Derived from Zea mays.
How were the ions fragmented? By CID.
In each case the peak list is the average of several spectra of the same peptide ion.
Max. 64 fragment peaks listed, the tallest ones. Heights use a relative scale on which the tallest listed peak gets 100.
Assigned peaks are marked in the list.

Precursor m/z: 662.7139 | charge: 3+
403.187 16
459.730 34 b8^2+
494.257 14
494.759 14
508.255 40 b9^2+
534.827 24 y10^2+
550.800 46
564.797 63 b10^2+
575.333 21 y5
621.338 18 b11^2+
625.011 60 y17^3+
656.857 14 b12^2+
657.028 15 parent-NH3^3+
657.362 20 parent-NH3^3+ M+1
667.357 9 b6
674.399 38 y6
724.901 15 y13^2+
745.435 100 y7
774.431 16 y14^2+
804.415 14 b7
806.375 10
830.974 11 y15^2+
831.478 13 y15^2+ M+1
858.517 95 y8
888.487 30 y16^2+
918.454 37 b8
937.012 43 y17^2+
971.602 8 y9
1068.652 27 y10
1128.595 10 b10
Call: LPDLVEHNPLIAVEVLSK
Confidence: high
Mods: none
Formula: C91H152N22O27